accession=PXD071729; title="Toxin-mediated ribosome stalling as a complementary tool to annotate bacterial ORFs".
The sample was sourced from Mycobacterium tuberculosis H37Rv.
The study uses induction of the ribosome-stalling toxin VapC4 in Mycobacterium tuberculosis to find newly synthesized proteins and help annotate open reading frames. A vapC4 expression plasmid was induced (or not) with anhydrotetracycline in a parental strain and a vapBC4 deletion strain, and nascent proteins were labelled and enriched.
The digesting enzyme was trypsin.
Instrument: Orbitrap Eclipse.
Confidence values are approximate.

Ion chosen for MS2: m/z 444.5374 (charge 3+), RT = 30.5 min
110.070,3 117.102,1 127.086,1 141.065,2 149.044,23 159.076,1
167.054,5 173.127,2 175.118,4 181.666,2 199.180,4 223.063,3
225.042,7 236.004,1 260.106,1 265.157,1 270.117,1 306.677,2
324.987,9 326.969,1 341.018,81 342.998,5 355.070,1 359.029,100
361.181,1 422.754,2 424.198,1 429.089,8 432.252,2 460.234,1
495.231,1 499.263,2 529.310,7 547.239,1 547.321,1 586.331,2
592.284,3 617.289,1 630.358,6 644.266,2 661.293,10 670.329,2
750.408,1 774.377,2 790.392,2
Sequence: GESEHSIPAGPHN, 90%
Modifications: none
Elemental formula: C55H82N18O21
Precursor error: +0.1 ppm
Matched intensity: 4%
Backbone bonds with an ion: 4 of 12
Protein: Conserved protein (Rv0825c, O53836)
Organism: Mycobacterium tuberculosis
Observed mass: 1330.590 Da
Order taken from the database: G1-I7, G10-P11, H12-N13
Matched peaks: immonium H at 110.07 | a2+ at 159.08 | y2+ at 270.12 | y4+ at 424.20 | y5+ at 495.23 | y6+ at 592.28 | y8-H2O+ at 774.38